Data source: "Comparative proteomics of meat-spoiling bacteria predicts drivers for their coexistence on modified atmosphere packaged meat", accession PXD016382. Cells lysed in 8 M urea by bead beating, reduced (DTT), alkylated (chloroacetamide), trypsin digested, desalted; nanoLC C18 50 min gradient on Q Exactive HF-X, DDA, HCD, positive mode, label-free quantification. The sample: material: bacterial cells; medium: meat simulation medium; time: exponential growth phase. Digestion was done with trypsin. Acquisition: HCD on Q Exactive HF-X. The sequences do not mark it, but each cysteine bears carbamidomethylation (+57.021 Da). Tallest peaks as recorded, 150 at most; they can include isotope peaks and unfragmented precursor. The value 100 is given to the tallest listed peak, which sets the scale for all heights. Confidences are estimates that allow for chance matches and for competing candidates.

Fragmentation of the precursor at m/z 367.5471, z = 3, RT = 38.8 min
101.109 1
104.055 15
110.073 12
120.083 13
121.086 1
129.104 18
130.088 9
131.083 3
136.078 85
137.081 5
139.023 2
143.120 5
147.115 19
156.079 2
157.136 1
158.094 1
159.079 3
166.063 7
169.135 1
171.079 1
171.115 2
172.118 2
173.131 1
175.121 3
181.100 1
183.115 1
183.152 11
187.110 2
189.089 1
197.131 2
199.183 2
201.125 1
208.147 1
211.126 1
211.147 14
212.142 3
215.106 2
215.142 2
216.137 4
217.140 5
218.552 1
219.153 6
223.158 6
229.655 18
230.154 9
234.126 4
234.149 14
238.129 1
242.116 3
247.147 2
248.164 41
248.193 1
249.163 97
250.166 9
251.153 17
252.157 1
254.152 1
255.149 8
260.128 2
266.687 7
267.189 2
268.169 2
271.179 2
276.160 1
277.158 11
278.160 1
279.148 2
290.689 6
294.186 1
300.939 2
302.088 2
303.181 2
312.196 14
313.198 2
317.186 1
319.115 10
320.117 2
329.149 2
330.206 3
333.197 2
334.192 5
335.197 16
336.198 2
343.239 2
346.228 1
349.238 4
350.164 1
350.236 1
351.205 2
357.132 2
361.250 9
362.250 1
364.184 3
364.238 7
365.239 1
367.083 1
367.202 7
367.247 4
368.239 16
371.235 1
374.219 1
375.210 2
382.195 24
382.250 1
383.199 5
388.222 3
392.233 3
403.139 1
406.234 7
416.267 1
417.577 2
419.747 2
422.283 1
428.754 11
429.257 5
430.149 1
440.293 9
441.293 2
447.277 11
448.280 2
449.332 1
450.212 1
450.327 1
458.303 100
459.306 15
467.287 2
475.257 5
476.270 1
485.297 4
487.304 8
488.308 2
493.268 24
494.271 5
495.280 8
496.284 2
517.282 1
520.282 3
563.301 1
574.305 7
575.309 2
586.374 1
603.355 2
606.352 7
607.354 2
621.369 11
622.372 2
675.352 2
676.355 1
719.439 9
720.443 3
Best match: MIHLISATSK - 99%
Share of listed intensity explained: 26%; Bond coverage: 9 of 9; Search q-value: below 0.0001; Measured neutral mass: 1099.619 Da
Peaks accounted for: imm. K (101.109), imm. M (104.055), imm. H (110.073), y1-H2O (129.104), y1-NH3 (130.088), y1 (147.115), y2-H2O (216.137), a2 (217.140), y2 (234.149), y5-H2O++ (238.129), internal-SAT-H2O (242.116), internal-SAT (260.128), y3-H2O (317.186), y3 (335.197), y3 isotope (336.198), b3-H2O (364.184), internal-IHL (364.238), internal-IHL isotope (365.239), b3 (382.195), b3 isotope (383.199), y4-H2O (388.222), y4 (406.234), y8-H2O++ (419.747), y8++ (428.754), y8++ isotope (429.257), a4 (467.287), y5-H2O (475.257), y9++ (485.297), y5 (493.268), y5 isotope (494.271), b4 (495.280), b4 isotope (496.284), y6 (606.352), y6 isotope (607.354), y7 (719.439), y7 isotope (720.443)